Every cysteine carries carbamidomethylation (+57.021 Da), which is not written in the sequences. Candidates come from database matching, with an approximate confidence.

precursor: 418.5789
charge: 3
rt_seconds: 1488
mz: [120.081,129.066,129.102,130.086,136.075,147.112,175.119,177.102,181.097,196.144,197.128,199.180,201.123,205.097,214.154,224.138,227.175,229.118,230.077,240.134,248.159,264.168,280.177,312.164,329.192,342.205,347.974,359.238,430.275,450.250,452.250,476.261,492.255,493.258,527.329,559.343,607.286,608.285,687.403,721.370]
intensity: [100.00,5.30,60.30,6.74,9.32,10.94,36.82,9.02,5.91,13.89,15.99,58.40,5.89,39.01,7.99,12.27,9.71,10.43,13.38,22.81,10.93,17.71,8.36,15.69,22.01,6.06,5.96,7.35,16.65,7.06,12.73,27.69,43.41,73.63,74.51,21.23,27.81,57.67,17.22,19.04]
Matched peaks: 175.119 (y1); 359.238 (y3); 430.275 (y4); 527.329 (y5); 264.168 (y5 2+); 450.250 (y8 2+); 224.138 (b2-H2O); 452.250 (b4-H2O); 214.154 (a2); 240.134 (int. PAA)
Best hit: QLLDEKPAAIR (99%)
Calculated mass: 1252.7139 Da; Intensity explained: 23%; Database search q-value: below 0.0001

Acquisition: The proteins underwent trypsin digestion. Fragment spectra were generated by HCD and measured on Q Exactive.